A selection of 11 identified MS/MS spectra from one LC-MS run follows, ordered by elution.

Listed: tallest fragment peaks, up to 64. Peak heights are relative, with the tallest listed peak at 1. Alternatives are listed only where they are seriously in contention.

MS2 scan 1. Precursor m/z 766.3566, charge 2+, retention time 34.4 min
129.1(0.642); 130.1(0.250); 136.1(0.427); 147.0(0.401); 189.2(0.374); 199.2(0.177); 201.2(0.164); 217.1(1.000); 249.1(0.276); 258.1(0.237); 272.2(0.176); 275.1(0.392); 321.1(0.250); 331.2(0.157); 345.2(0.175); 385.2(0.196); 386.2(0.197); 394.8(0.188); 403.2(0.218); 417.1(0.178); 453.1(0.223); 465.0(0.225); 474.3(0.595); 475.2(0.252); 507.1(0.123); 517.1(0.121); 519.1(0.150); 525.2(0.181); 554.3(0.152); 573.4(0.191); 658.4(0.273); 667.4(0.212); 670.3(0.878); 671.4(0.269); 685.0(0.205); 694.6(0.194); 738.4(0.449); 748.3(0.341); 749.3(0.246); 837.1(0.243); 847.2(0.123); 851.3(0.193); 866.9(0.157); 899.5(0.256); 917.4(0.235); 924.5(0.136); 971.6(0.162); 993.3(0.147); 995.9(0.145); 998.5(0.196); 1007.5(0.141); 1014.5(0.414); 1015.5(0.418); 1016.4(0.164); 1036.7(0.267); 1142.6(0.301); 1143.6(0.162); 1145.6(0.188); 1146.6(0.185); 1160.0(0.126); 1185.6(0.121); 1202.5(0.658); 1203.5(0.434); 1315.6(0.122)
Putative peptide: SELGMDDNPVAQQK
Posterior probability: 99%
Mods: none
Interpreted peaks: 129.1 (y1-H2O+), 147.0 (y1+), 189.2 (a2+), 199.2 (b2-H2O+), 217.1 (b2+), 258.1 (y2-NH3+), 275.1 (y2+), 385.2 (y3-H2O+), 386.2 (y3-NH3+), 403.2 (y3+), 474.3 (y4+), 475.2 (y4+ isotope), 573.4 (y5+), 658.4 (y12++), 670.3 (y6+), 671.4 (y6+ isotope), 748.3 (b7+), 899.5 (y8+), 1014.5 (y9+), 1145.6 (y10+), 1202.5 (y11+), 1203.5 (y11+ isotope), 1315.6 (y12+)

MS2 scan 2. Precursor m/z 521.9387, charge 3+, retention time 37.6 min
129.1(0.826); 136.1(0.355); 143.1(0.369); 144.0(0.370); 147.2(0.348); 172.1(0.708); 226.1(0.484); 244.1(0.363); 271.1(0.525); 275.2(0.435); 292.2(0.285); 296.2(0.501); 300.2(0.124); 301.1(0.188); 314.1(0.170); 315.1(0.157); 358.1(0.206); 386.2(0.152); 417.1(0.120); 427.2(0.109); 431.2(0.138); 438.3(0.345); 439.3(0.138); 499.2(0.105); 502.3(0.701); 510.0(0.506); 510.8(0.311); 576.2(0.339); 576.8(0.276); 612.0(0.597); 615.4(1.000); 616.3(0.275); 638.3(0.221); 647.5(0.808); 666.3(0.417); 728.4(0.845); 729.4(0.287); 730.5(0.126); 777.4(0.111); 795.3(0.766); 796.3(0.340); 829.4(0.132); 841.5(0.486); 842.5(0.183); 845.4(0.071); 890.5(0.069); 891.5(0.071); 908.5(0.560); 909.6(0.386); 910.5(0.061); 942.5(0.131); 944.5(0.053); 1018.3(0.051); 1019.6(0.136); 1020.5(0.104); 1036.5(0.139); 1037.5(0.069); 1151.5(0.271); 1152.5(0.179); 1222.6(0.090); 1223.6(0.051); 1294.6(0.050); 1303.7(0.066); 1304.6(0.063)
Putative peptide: NGVAADQLEDIYKK
Posterior probability: 99%
Mods: none
Interpreted peaks: 129.1 (y1-H2O+), 136.1 (immonium Y), 144.0 (a2+), 147.2 (y1+), 172.1 (b2+), 271.1 (b3+), 275.2 (y2+), 314.1 (a4+), 438.3 (y3+), 439.3 (y3+ isotope), 576.2 (y9++), 612.0 (y10++), 638.3 (y11-H2O++ or b7-H2O+), 647.5 (y11++), 666.3 (y5+), 777.4 (y6-H2O+), 795.3 (y6+), 796.3 (y6+ isotope), 890.5 (y7-H2O+), 891.5 (y7-NH3+), 908.5 (y7+), 909.6 (y7+ isotope), 1019.6 (y8-NH3+), 1020.5 (y8-NH3+ isotope), 1036.5 (y8+), 1037.5 (y8+ isotope), 1151.5 (y9+), 1152.5 (y9+ isotope), 1222.6 (y10+), 1223.6 (y10+ isotope)

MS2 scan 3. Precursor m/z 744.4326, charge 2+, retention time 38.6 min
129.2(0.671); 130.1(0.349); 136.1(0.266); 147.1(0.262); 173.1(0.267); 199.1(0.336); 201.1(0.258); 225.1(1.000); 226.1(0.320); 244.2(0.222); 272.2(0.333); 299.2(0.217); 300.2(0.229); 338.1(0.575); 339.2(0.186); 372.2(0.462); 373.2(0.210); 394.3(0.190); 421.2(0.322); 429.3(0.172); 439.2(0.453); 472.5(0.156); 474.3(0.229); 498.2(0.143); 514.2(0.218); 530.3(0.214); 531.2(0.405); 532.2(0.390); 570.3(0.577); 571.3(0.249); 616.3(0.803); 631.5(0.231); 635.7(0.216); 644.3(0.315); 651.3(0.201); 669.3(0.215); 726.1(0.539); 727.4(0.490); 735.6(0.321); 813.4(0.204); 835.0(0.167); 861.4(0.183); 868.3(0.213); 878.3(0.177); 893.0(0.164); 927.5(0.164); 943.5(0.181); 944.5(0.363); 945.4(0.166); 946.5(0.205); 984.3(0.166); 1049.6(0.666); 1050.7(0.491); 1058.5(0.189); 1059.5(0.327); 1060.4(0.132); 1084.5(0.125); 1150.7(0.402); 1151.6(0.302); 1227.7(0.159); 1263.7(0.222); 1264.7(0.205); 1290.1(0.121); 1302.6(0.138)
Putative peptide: SHITPVLAVPTPQK
Posterior probability: 99%
Mods: none
Interpreted peaks: 147.1 (y1+), 225.1 (b2+), 338.1 (b3+), 372.2 (y3+), 421.2 (b4-H2O+), 439.2 (b4+), 570.3 (y5+), 571.3 (y5+ isotope), 651.3 (y6-H2O+), 669.3 (y6+), 735.6 (p-H2O++), 1049.6 (y10+), 1050.7 (y10+ isotope), 1150.7 (y11+), 1151.6 (y11+ isotope), 1263.7 (y12+), 1264.7 (y12+ isotope)

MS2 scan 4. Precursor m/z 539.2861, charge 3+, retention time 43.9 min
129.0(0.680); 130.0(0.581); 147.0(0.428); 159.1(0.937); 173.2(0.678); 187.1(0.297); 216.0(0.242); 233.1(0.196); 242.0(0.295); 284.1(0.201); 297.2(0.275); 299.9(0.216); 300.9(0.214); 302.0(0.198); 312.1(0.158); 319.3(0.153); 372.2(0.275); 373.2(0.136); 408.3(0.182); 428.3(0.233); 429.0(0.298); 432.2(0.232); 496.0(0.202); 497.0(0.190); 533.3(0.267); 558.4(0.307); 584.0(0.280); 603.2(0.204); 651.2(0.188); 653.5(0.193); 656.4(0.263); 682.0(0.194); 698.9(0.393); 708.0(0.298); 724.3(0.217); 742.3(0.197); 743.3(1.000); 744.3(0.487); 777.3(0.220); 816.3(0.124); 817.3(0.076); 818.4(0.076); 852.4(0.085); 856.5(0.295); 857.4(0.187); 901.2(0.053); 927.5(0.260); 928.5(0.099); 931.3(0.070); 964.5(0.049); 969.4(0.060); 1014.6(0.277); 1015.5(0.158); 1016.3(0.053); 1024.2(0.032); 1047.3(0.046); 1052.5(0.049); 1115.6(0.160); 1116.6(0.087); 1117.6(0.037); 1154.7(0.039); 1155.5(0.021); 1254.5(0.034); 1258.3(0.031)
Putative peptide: QSVWTSAISSHLATK
Posterior probability: 99%
Mods: none
Interpreted peaks: 129.0 (y1-H2O+), 147.0 (y1+), 159.1 (immonium W), 216.0 (b2+), 319.3 (y3+), 372.2 (y7++), 428.3 (b8-H2O++), 429.0 (y8++), 432.2 (y4+), 533.3 (p-H2O+++), 558.4 (y11++), 651.2 (y12++), 656.4 (y6+), 742.3 (b7-H2O+), 743.3 (y7+), 856.5 (y8+), 857.4 (y8+ isotope), 927.5 (y9+), 928.5 (y9+ isotope), 1014.6 (y10+), 1015.5 (y10+ isotope), 1047.3 (b10+), 1115.6 (y11+), 1116.6 (y11+ isotope)

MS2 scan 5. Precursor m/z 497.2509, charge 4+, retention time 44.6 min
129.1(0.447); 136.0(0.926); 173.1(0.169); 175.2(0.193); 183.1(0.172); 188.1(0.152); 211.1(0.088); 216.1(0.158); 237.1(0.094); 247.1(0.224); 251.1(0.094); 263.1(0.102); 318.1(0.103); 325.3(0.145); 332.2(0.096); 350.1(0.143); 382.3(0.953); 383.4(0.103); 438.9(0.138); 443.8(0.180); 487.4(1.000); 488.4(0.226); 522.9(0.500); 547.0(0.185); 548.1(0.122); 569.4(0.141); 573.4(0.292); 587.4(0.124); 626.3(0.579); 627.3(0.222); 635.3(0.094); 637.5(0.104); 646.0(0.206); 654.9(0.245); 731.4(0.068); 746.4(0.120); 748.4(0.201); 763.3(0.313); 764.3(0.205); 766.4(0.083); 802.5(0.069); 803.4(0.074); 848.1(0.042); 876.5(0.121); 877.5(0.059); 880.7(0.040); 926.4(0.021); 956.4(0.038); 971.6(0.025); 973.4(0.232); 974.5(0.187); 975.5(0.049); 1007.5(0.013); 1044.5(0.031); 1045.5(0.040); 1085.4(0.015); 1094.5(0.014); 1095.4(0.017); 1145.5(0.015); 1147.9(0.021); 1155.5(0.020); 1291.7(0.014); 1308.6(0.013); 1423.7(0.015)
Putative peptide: NTFDSIYTAPLHGGLHSR
Posterior probability: 99%
Mods: none
Species: Xenopus laevis
Interpreted peaks: 136.0 (immonium Y), 175.2 (y1+), 188.1 (a2+), 216.1 (b2+), 325.3 (y9+++), 382.3 (y7++), 438.9 (y8++), 487.4 (y9++), 522.9 (y10++), 547.0 (b10-H2O++), 569.4 (y5+), 573.4 (y11++), 626.3 (y6+), 627.3 (y6+ isotope), 646.0 (y12-H2O++), 654.9 (y12++), 763.3 (y7+), 803.4 (y15-H2O++), 876.5 (y8+), 877.5 (y8+ isotope), 956.4 (y9-NH3+), 973.4 (y9+), 1044.5 (y10+), 1308.6 (y12+)

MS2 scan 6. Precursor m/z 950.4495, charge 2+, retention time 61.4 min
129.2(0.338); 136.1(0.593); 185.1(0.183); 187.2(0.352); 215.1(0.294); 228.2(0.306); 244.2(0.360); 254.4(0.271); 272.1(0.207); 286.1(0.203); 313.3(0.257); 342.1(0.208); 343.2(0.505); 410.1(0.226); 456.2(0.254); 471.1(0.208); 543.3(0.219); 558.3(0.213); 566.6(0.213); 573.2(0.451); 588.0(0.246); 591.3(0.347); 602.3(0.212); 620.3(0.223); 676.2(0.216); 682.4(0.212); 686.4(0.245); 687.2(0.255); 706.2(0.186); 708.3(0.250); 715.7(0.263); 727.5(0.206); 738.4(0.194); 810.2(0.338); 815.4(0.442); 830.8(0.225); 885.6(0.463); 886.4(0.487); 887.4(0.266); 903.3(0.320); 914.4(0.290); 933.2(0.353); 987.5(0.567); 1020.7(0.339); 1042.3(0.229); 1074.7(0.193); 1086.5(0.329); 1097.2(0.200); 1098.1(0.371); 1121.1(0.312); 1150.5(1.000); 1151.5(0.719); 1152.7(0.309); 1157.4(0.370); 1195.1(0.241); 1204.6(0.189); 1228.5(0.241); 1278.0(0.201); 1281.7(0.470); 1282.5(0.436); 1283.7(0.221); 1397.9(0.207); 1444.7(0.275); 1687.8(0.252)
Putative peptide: LGGLDYMYTAGAENTAPR
Posterior probability: 99%
Mods: none
Species: Xenopus laevis
Interpreted peaks: 136.1 (immonium Y), 228.2 (b3+), 272.1 (y2+), 313.3 (a4+), 343.2 (y3+), 456.2 (b5+), 558.3 (y5+), 591.3 (a6+), 602.3 (b6-NH3+), 687.2 (y6+), 815.4 (y8+), 886.4 (y9+), 887.4 (y9+ isotope), 987.5 (y10+), 1150.5 (y11+), 1151.5 (y11+ isotope), 1281.7 (y12+), 1444.7 (y13+)

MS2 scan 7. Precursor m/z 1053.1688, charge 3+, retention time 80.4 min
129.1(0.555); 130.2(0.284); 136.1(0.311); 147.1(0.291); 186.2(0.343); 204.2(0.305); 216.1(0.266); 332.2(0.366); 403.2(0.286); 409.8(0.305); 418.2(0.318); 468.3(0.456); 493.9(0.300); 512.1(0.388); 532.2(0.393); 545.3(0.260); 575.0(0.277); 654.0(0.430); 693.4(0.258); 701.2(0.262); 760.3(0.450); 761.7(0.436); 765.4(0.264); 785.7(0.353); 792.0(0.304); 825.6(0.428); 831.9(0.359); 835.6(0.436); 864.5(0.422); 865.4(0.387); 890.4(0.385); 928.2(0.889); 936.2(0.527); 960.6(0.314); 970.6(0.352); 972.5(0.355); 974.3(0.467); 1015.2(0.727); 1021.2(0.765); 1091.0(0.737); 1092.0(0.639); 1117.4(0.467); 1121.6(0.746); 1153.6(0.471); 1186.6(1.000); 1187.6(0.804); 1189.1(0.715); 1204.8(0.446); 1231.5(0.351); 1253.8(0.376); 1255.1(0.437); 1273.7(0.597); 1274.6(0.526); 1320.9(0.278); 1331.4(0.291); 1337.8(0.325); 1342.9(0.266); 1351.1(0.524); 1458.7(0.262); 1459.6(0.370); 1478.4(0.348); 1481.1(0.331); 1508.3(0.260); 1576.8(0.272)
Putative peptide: SSGHVPDVQDVQGYISSQSPESIVEEAQGK
Posterior probability: 99%
Mods: none
Interpreted peaks: 129.1 (y1-H2O+), 136.1 (immonium Y), 147.1 (y1+ or a2+), 186.2 (y2-H2O+), 204.2 (y2+), 332.2 (y3+), 403.2 (y4+), 468.3 (b5+), 532.2 (y5+), 545.3 (y10++), 654.0 (b13++), 760.3 (y7+), 792.0 (b15++), 835.6 (b16++), 890.4 (b9-NH3+), 960.6 (y9+), 1121.6 (b11+), 1186.6 (y11+), 1187.6 (y11+ isotope), 1273.7 (y12+), 1274.6 (y12+ isotope)

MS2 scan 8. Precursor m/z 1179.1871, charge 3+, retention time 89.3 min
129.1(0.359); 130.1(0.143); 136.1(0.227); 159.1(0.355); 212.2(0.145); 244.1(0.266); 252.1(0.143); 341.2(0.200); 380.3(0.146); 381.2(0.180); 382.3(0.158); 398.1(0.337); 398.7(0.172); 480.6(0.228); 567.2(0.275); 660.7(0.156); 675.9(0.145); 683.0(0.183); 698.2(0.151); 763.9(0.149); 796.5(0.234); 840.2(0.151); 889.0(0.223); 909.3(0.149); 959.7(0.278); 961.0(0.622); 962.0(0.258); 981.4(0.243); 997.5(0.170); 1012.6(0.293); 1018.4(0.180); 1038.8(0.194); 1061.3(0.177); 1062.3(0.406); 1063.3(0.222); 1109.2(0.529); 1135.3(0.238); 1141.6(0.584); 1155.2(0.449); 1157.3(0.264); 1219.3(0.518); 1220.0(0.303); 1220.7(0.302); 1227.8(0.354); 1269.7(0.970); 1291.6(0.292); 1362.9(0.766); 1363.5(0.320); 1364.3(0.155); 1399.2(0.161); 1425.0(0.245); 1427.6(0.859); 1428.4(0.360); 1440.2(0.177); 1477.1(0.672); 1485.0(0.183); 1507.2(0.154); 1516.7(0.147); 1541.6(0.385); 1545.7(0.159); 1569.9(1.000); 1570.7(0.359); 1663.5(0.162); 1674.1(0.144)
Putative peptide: NPWGEVEWTGAWSDGSSEWNSVDAADREELR
Posterior probability: 90%
Mods: none
Species: Xenopus laevis
Interpreted peaks: 159.1 (immonium W), 212.2 (b2+), 380.3 (b3-H2O+), 381.2 (b3-NH3+), 480.6 (y8++), 567.2 (b5-NH3+), 889.0 (y15++), 959.7 (y8+), 961.0 (y17++), 1018.4 (y18++), 1062.3 (y19++), 1109.2 (y29+++), 1141.6 (y30+++), 1155.2 (y20++), 1219.3 (y22++), 1227.8 (b11+), 1269.7 (y23++), 1362.9 (y24++), 1427.6 (y25++), 1477.1 (y26++), 1541.6 (y27++), 1569.9 (y28++)

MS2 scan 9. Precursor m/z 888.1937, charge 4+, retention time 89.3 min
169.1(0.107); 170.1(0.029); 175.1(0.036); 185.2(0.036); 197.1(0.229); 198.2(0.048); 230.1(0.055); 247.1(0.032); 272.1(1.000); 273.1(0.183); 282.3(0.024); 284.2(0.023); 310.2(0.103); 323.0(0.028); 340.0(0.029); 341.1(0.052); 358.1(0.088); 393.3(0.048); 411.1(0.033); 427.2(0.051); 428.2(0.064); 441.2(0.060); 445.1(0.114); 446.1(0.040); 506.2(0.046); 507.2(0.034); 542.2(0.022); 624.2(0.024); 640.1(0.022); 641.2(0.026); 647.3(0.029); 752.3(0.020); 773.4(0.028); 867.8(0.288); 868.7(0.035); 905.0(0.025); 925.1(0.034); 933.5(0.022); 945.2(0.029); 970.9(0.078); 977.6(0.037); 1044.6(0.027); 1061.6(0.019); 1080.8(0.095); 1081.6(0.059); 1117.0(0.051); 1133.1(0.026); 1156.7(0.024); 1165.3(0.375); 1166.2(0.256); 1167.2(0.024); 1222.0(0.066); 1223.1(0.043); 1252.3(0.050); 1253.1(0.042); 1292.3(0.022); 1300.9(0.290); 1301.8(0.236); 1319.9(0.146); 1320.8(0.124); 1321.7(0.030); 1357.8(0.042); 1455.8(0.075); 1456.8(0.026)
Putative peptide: DNQSPVPVIPPMDPVDRQIEFMPTKAPYDPR
Posterior probability: 99%
Mods: none
Species: Xenopus laevis
Interpreted peaks: 175.1 (y1+), 230.1 (b2+), 272.1 (y2+), 341.1 (b3-NH3+), 358.1 (b3+), 427.2 (b4-H2O+), 428.2 (b4-NH3+), 445.1 (b4+), 446.1 (b4+ isotope), 542.2 (b5+), 624.2 (b6-NH3+), 641.2 (b6+), 647.3 (y5+), 867.8 (y22+++), 925.1 (y15++), 933.5 (b9-NH3+), 1044.6 (y9+), 1080.8 (y18++), 1252.3 (y21++), 1300.9 (y22++)

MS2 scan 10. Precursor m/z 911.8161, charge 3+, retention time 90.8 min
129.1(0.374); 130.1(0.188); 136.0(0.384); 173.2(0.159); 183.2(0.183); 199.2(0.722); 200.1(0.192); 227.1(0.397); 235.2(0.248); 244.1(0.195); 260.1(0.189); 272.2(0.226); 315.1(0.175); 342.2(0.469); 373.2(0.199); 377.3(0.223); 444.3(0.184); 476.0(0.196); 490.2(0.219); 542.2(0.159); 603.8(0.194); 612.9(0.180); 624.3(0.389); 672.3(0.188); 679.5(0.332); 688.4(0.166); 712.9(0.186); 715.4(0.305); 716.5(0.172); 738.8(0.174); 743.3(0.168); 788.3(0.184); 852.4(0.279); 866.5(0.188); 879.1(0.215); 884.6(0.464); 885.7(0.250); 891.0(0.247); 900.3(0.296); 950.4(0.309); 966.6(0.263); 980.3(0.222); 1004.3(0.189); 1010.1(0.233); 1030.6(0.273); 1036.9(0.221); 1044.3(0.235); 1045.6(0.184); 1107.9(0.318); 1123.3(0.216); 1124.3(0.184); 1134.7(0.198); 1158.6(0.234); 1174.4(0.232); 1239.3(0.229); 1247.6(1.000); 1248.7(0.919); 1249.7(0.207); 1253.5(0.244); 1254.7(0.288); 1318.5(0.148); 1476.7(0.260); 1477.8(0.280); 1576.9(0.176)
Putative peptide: LLDFGGLSNLQVTQPTVGMNFKTPR
Posterior probability: 99%
Mods: none
Interpreted peaks: 199.2 (a2+), 227.1 (b2+), 272.2 (y2+), 342.2 (b3+), 373.2 (y3+), 476.0 (y8++), 624.3 (y11++), 679.5 (y12-H2O++ or b13++), 688.4 (y12++), 738.8 (y13++), 788.3 (y14++), 852.4 (y15++), 950.4 (y8+), 1030.6 (b10+), 1107.9 (b21-H2O++), 1123.3 (y21++), 1158.6 (b11+), 1247.6 (y11+), 1248.7 (y11+ isotope), 1476.7 (y13+), 1477.8 (y13+ isotope)

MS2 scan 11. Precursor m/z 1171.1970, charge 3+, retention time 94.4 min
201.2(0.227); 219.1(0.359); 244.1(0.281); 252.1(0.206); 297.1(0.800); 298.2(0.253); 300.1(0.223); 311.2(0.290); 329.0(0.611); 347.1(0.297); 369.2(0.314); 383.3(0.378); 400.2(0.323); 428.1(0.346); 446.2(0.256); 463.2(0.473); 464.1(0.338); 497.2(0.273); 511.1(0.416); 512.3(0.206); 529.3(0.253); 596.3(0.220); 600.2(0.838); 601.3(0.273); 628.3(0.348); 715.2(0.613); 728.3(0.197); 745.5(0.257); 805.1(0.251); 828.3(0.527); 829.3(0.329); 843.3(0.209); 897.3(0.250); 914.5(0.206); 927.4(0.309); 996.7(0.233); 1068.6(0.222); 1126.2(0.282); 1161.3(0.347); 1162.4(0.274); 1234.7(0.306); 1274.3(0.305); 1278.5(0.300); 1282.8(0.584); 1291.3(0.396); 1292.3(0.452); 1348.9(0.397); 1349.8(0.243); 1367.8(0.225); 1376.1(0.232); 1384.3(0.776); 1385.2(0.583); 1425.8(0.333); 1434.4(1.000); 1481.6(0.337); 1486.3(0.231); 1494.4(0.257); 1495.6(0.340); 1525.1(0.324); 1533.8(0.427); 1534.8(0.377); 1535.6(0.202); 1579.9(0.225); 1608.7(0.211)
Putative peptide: GAMSVSLVADQNPFSQSALNSDDCFVLDHGSDGK
Posterior probability: 90%
Mods: none
Species: Xenopus laevis
Interpreted peaks: 347.1 (b4+), 428.1 (b5-H2O+), 446.2 (b5+), 463.2 (y5+), 600.2 (y6+), 601.3 (y6+ isotope), 715.2 (y7+), 728.3 (b8-NH3+), 805.1 (y15++), 828.3 (y8+), 829.3 (y8+ isotope), 897.3 (y17++), 927.4 (y9+), 1291.3 (y24++), 1348.9 (y25++), 1384.3 (y26++), 1525.1 (b29++), 1533.8 (y29++), 1608.7 (y15+)

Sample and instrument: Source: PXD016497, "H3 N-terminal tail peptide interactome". The material is from Xenopus laevis. The study asks why the histone variant H3.3, and in particular its serine 31, is required for Xenopus gastrulation. Biotinylated H3.3 N-terminal tail peptides (wild type, S31A, phospho-mimic S31D) were used as baits in pull-downs from interphase or mitotic Xenopus egg extracts to identify proteins attracted or repelled by the S31 change. Recorded for this sample: material: egg extract; extract: biotinylated H3.3 N-terminal tail peptide pull-down, streptavidin beads. Protein cleavage by trypsin. Fragmentation was carried out by HCD, with Orbitrap Fusion as the instrument. Fragments were measured at unit resolution, so match them within 0.5 m/z.